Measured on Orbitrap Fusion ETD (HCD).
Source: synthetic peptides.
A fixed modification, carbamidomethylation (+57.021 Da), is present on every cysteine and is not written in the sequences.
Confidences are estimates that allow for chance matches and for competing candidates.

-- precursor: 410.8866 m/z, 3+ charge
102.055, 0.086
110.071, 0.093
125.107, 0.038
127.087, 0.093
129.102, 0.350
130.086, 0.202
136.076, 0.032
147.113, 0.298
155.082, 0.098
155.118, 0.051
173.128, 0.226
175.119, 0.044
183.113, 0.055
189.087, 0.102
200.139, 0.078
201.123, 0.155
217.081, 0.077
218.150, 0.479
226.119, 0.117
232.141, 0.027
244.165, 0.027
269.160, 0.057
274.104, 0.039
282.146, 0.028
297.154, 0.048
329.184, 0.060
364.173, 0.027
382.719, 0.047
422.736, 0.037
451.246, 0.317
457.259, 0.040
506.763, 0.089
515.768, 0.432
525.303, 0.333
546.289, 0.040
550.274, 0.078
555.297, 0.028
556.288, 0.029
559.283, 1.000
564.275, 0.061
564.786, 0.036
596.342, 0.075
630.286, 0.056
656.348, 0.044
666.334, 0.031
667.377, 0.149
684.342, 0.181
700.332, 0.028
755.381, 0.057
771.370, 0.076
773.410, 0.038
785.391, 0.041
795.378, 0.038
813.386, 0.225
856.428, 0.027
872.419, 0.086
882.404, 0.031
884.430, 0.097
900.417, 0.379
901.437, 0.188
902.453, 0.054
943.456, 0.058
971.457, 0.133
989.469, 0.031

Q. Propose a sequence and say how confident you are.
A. SLEGAARGAAEAK (confidence 0.99)

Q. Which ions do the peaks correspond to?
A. y2 (218.15) | y11^2 (515.77) | y1-H2O (129.10) | y10^2 (451.25) | y1 (147.11) | a2 (173.13) | y1-NH3 (130.09) | b2 (201.12) | y11-H2O^2 (506.76) | E immonium (102.06) | y2-H2O (200.14) | y3-H2O (329.18) | b2-H2O (183.11) | y6 (546.29) | y9^2 (422.74)

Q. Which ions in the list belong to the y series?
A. y1, y2, y6, y9, y10 and y11.

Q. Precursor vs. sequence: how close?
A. Using the theoretical m/z of 410.8861, one obtains an error of +1.3 ppm.